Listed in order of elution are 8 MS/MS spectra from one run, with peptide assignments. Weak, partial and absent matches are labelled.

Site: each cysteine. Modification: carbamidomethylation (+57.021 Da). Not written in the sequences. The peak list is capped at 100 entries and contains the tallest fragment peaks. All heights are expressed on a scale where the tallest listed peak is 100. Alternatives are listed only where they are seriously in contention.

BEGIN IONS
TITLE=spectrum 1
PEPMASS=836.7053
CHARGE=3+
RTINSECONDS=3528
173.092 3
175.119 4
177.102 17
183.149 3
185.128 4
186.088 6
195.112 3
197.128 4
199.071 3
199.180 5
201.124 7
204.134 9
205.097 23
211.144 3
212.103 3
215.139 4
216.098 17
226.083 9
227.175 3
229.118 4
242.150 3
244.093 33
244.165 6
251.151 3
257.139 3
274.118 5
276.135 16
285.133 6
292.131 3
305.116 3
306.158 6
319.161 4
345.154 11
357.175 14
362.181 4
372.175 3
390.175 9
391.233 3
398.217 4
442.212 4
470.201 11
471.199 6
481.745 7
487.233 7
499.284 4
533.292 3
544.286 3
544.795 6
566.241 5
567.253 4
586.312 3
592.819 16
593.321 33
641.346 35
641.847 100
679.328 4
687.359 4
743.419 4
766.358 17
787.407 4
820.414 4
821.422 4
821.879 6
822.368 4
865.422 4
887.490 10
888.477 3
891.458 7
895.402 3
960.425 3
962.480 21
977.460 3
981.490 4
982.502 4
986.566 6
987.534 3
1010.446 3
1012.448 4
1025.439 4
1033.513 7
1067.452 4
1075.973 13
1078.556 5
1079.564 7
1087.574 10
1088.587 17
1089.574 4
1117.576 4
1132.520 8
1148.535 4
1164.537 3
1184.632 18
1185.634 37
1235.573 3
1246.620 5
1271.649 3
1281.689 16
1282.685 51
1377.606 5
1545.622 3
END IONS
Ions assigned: 175.119 y1, 216.098 a2, 226.083 b2-H2O, 244.093 b2, 306.158 y2, 357.175 b3, 481.745 y8^2, 566.241 y4, 679.328 y5, 766.358 y6, 821.879 y14^2, 865.422 y7, 895.402 y15^2, 962.480 y8, 1025.439 y17^2, 1033.513 y9, 1067.452 y18-NH3^2, 1075.973 y18^2, 1132.520 y19^2, 1148.535 y10, 1377.606 y12, 1545.622 b13
Ranked matches:
- NEITMEFHQNDDAPVSLMEMR with an M+1 precursor (99%)

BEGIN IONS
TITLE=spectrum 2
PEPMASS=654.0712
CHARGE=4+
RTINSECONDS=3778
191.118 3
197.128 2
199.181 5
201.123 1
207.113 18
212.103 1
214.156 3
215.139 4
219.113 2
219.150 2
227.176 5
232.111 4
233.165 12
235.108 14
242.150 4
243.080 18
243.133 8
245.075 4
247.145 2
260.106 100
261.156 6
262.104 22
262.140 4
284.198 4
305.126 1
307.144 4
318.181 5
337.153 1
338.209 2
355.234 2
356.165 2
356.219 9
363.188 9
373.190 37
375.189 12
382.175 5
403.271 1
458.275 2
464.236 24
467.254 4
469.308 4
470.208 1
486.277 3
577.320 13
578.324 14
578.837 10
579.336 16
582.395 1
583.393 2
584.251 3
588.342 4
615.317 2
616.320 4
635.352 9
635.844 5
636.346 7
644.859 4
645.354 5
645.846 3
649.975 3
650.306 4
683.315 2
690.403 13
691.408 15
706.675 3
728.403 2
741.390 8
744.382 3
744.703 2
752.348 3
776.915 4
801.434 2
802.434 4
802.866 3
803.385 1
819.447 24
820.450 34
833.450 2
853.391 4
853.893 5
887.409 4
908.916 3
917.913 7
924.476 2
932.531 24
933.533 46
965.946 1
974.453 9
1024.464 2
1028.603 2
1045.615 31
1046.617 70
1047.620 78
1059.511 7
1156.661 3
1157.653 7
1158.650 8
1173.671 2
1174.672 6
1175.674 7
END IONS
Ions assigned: 207.113 a2, 235.108 b2, 307.144 y2, 382.175 b3, 470.208 y3, 584.251 y4, 649.975 y16^3, 650.306 y16^3 M+1, 683.315 y5, 706.675 y18^3, 752.348 y12^2, 802.866 y13^2, 853.391 y14^2, 853.893 y14^2 M+1, 887.409 y7, 908.916 y15-H2O^2, 917.913 y15^2, 965.946 y16-NH3^2, 974.453 y16^2, 1024.464 y8, 1059.511 y18^2
Ranked matches:
- YAFLGILETTHLNDHGFVNYCK with an M+1 precursor (90%)

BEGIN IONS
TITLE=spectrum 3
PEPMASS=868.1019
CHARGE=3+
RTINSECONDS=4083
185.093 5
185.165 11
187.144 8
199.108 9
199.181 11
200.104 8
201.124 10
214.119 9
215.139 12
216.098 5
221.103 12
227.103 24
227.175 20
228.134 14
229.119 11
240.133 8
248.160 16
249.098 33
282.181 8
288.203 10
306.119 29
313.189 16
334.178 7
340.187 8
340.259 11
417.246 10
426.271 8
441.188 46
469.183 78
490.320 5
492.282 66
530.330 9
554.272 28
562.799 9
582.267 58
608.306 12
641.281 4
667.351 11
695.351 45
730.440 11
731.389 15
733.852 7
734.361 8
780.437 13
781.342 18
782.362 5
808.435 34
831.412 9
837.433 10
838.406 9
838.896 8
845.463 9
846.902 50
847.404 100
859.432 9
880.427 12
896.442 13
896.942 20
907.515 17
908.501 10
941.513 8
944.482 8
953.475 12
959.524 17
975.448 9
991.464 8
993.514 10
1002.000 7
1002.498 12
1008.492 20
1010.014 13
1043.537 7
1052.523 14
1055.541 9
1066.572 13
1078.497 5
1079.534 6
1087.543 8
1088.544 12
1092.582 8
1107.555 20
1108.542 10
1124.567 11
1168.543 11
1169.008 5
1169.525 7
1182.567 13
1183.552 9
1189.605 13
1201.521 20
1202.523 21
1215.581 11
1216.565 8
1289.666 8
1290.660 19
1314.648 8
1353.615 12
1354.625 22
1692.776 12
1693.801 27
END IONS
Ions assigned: 200.104 b2, 313.189 b3, 426.271 b4, 780.437 b8, 880.427 y7, 944.482 y8-CH4SO, 991.464 y8-NH3, 1008.492 y8, 1107.555 y9, 1182.567 b12, 1189.605 y10-NH3
Ranked matches:
- QALLGPEATDGEVNVVQVEAM(+15.99)TWK with an M+1 precursor (80%)

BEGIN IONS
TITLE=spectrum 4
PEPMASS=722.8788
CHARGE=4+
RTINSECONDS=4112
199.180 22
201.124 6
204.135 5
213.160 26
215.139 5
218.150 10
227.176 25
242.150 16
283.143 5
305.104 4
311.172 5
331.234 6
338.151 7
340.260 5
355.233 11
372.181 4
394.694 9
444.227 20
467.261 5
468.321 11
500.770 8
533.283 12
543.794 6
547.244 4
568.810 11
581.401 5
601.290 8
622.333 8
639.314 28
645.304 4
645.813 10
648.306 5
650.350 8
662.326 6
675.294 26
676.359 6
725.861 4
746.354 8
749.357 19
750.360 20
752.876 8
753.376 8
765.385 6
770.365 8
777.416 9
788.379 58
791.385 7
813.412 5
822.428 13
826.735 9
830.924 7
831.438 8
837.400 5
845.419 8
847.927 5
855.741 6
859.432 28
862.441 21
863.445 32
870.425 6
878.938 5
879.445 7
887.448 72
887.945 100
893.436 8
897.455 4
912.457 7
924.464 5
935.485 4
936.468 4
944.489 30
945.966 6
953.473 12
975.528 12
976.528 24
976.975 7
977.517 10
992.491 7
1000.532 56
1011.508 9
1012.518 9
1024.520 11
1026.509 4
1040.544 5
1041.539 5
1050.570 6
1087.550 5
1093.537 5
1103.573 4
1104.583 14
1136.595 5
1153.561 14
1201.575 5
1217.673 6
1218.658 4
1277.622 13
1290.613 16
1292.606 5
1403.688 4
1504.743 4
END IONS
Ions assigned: 199.180 int. LI-CO, 201.124 y2-NH3, 213.160 int. LV, 215.139 int. TL, 218.150 y2, 227.176 int. LI, 242.150 int. QL, 331.234 y3, 338.151 b6^2, 394.694 b7^2, 444.227 b8^2, 500.770 b9^2, 547.244 b5, 645.813 y12^2, 650.350 y6, 675.294 b6, 752.876 y14^2, 753.376 y14^2 M+1, 770.365 b7-H2O, 788.379 b7, 822.428 y8, 830.924 y16^2, 859.432 y17^2, 870.425 b8-NH3, 878.938 y18-H2O^2, 879.445 y18-H2O^2 M+1, 887.448 b8, 887.945 y18^2, 944.489 y19^2, 953.473 y9, 1000.532 b9, 1024.520 y10, 1050.570 y21^2, 1153.561 y11, 1290.613 y12, 1403.688 y13, 1504.743 y14
Ranked matches:
- KSDTDQLVLIGGGVTLHEAMTASTMLAK with an M+1 precursor (99%)

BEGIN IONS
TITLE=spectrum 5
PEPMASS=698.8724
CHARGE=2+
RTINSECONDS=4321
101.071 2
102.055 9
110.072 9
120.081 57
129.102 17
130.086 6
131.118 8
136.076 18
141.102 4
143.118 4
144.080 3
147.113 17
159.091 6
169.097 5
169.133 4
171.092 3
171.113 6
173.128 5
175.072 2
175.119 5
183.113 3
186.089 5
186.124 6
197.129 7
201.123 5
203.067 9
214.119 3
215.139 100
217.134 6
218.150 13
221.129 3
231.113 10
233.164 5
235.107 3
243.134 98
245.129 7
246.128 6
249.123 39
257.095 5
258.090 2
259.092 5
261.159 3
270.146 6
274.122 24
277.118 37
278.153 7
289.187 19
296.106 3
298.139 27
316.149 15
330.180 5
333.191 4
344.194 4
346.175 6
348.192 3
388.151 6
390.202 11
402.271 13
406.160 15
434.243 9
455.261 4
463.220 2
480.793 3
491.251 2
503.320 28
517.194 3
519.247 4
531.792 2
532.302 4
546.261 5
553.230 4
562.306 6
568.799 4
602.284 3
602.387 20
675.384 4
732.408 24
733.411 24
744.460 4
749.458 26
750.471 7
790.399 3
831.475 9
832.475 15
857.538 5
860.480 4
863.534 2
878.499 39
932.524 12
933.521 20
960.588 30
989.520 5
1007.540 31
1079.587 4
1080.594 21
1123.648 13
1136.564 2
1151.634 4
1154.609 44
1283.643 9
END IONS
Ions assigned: 101.071 Imm-Q, 120.081 Imm-F, 129.102 y1-H2O, 130.086 y1-NH3, 147.113 y1, 175.072 a2, 203.067 b2, 278.153 y2, 298.139 b3-H2O, 316.149 b3, 434.243 y4, 463.220 b4, 531.792 y10-NH3^2, 546.261 b5-H2O, 562.306 y5, 675.384 y6, 732.408 y7, 733.411 y7 M+1, 831.475 y8, 832.475 y8 M+1, 932.524 y9, 933.521 y9 M+1, 1079.587 y10, 1080.594 y10 M+1
Ranked matches:
- DSIFTVGLQGVMK with an M+2 precursor (99%)

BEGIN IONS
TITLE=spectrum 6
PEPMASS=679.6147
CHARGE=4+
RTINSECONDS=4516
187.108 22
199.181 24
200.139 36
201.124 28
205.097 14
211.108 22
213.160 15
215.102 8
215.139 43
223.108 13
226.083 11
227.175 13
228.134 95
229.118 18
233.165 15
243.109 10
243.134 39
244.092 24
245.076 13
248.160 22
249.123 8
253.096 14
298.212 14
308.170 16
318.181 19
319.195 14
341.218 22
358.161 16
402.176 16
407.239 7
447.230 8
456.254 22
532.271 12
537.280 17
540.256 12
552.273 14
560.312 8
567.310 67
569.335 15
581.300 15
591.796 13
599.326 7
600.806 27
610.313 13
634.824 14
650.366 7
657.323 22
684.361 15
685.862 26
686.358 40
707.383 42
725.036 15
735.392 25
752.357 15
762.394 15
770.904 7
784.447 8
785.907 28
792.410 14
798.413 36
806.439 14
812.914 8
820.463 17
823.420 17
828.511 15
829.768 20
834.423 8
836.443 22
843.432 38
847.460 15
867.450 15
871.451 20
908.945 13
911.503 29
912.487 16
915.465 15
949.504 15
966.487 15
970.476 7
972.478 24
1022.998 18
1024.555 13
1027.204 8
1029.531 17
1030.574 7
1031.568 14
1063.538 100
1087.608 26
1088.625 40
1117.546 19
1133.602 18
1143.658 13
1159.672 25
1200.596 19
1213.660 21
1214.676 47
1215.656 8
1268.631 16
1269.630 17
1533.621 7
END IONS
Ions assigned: 200.139 a2, 211.108 b2-NH3, 228.134 b2, 308.170 int. GIH, 341.218 b3, 407.239 int. VGIH, 532.271 y9^2, 552.273 y4, 591.796 y10-H2O^2, 600.806 y10^2, 685.862 y12^2, 686.358 y12^2 M+1, 725.036 y19^3, 735.392 y13^2, 752.357 y6, 784.447 b7, 785.907 y14^2, 834.423 y15-H2O^2, 843.432 y15^2, 867.450 y23^3, 908.945 y16^2, 966.487 y8, 1022.998 y18^2, 1063.538 y9, 1200.596 y10
Ranked matches:
- LNLTVKDLMDTVGIHPTIAEEFTR with an M+2 precursor (99%)

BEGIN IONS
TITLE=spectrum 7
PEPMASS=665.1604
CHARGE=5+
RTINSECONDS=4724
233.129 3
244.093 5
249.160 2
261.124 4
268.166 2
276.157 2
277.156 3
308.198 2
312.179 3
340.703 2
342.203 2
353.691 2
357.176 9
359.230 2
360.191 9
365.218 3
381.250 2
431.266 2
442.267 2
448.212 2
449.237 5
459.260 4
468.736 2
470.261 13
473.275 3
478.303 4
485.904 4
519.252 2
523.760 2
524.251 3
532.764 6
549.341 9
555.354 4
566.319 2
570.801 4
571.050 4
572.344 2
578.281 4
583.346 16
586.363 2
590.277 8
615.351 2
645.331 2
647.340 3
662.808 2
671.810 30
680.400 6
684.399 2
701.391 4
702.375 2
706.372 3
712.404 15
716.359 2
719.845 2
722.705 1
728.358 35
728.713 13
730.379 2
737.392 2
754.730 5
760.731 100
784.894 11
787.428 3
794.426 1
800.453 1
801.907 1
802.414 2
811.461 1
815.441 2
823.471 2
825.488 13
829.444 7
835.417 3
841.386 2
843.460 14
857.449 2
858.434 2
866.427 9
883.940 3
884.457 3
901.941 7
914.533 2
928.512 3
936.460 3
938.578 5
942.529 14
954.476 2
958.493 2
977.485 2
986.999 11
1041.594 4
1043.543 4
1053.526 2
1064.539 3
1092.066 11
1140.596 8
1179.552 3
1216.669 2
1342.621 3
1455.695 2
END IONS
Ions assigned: 233.129 int. PY-CO, 244.093 int. DQ, 249.160 int. YI-CO, 261.124 int. PY, 268.166 int. PLG, 277.156 int. YI, 308.198 int. PPL, 312.179 y2, 342.203 b3, 353.691 y5^2, 357.176 int. LDQ, 360.191 int. PYV, 365.218 int. PPLG, 381.250 int. PLGL, 442.267 a4, 448.212 y10^3, 449.237 y3, 459.260 int. PYVV, 468.736 y7^2, 470.261 b4, 473.275 int. IPYV, 478.303 int. PPLGL, 485.904 y11^3, 523.760 y8-H2O^2, 524.251 y8-NH3^2, 532.764 y8^2, 549.341 int. PPLGLA, 555.354 a5, 566.319 b5-NH3, 578.281 y4, 583.346 b5, 590.277 y9^2, 615.351 int. PLGLAY, 662.808 y10-H2O^2, 671.810 y10^2, 680.400 b6, 706.372 y5, 719.845 y11-NH3^2, 728.358 y11^2, 760.731 y19^3, 784.894 y12^2, 835.417 y6, 843.460 b7, 866.427 y13^2, 901.941 y14^2, 914.533 a8, 936.460 y7, 942.529 b8, 958.493 y15^2, 986.999 y16^2, 1041.594 b9, 1043.543 y17^2, 1092.066 y18^2, 1140.596 y19^2, 1179.552 y9, 1342.621 y10, 1455.695 y11
Ranked matches:
- ILDQIPYVVPPLGLAYIIYDQTEKEHHR with an M+1 precursor (99%)

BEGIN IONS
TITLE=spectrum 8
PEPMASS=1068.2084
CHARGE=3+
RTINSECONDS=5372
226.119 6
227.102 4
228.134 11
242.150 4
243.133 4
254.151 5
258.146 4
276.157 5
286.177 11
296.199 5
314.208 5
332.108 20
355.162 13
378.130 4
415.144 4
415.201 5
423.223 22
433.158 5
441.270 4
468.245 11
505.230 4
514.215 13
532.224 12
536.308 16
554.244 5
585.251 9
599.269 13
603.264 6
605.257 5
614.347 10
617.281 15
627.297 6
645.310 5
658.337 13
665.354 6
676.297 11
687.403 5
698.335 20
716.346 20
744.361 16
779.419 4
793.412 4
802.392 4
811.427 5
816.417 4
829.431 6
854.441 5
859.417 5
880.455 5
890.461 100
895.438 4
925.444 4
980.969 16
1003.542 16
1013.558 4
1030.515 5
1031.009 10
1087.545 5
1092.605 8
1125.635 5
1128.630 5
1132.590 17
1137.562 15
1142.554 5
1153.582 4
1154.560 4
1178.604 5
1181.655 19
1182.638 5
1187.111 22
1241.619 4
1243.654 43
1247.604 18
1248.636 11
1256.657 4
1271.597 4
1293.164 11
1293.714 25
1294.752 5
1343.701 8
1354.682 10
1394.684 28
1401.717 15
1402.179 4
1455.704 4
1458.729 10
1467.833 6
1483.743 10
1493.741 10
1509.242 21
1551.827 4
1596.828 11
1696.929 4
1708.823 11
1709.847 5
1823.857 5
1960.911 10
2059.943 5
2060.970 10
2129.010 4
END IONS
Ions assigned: 226.119 int. PQ, 228.134 int. QV, 243.133 int. EL, 258.146 y2-H2O, 276.157 y2, 286.177 b3, 296.199 int. TVI-H2O, 314.208 int. TVI, 332.108 int. TDD, 355.162 int. PQE, 423.223 y3, 433.158 int. TDDT, 468.245 int. ELPQ, 505.230 int. FDEL, 536.308 y4, 599.269 b6-H2O, 617.281 b6, 665.354 y5, 698.335 b7-H2O, 716.346 b7, 744.361 int. PQELFE, 793.412 y6, 802.392 y13-H2O^2, 811.427 b8-H2O, 829.431 b8, 890.461 y7, 980.969 y16^2, 1003.542 y8, 1030.515 y17^2, 1031.009 y17^2 M+1, 1132.590 y9, 1137.562 y19^2, 1178.604 y20-NH3^2, 1187.111 y20^2, 1243.654 y21^2, 1247.604 y10, 1293.164 y22^2, 1343.701 y23^2, 1394.684 y11, 1458.729 y25^2, 1493.741 y12, 1509.242 y26^2, 1708.823 y14, 1823.857 y15, 1960.911 y16
Ranked matches:
- AITDDTVIVTIVHDSQVFDELPQELFEK with an M+1 precursor (99%)

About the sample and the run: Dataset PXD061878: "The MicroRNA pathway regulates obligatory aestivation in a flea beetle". In terms of species, the sample is from Psylliodes chrysocephalus. Digestion: trypsin. Fragmentation by HCD; spectra measured on Q Exactive.